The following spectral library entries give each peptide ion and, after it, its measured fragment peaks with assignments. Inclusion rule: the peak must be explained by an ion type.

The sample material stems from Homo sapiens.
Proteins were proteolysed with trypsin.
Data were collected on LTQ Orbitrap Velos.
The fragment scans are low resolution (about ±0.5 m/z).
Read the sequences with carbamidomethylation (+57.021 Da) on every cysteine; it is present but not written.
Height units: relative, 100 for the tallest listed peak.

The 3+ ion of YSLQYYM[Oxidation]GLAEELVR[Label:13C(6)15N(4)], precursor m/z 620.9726
    185.15[5.0] = y1
    251.20[3.6] = b2
    284.18[15.9] = y2
    346.19[4.7] = b3-18
    364.20[6.7] = b3
    380.17[4.3] = y3-17
    397.27[18.4] = y3
    474.33[9.2] = b7-18(2+) or b4-18
    483.29[13.6] = b7(2+)
    492.25[23.5] = b4
    522.38[26.1] = y9(2+)
    526.31[27.3] = y4
    568.39[50.1] = b9(2+)
    603.51[96.7] = y10(2+) or b10(2+)
    655.35[68.4] = y5
    656.37[17.7] = y5 isotope
    668.48[16.8] = b11(2+)
    685.52[27.5] = y11(2+)
    726.38[100.0] = y6
    727.42[28.1] = y6 isotope
    733.05[30.2] = b12(2+)
    789.61[50.6] = b13(2+)
    818.49[24.5] = b6
    838.75[11.5] = b14(2+)
    839.46[21.8] = y7
    896.47[13.0] = y8
    897.47[6.4] = y8 isotope
    965.35[5.6] = b7
    966.35[3.8] = b7 isotope
    1022.34[29.8] = b8
    1023.39[12.0] = b8 isotope
    1135.51[13.3] = b9
    1136.47[6.4] = b9 isotope
Estimated probability: 99%

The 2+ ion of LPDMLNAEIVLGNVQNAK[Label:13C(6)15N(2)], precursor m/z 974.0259
    340.17[4.4] = y3
    457.21[7.8] = b4
    468.26[6.1] = y4
    542.30[6.8] = a5
    567.33[10.1] = y5
    570.29[7.1] = b5
    667.31[5.7] = b6-17
    681.38[13.1] = y6
    684.34[8.9] = b6
    721.36[5.7] = y7-17
    737.40[7.4] = b7-18
    738.40[100.0] = y7
    739.39[21.5] = y7 isotope
    755.35[10.5] = b7
    834.45[5.4] = y8-17
    851.47[70.6] = y8
    852.48[21.0] = y8 isotope
    867.41[17.9] = b8-17
    868.40[7.5] = b8-17 isotope
    884.42[22.7] = b8
    885.43[8.8] = b8 isotope
    917.67[14.9] = y17(2+)
    950.55[70.0] = y9
    951.55[27.3] = y9 isotope
    997.48[15.6] = b9
    998.48[7.7] = b9 isotope
    1063.60[41.7] = y10
    1064.61[17.7] = y10 isotope
    1078.54[4.6] = b10-18
    1079.51[11.4] = b10-17
    1080.53[6.8] = b10-17 isotope
    1096.53[34.4] = b10
    1097.53[20.6] = b10 isotope
    1191.60[5.4] = b11-18
    1192.60[42.1] = y11
    1193.60[21.2] = y11 isotope
    1209.57[28.1] = b11
    1210.60[17.6] = b11 isotope
    1263.63[25.3] = y12
    1264.64[15.2] = y12 isotope
    1266.72[6.5] = b12
    1267.60[5.1] = b12 isotope
    1377.67[33.8] = y13
    1378.68[19.0] = y13 isotope
    1380.64[5.7] = b13
    1479.67[8.4] = b14
    1480.75[6.0] = b14 isotope
    1490.75[10.1] = y14
    1491.74[6.3] = y14 isotope
    1607.75[4.5] = b15
Estimated probability: 99%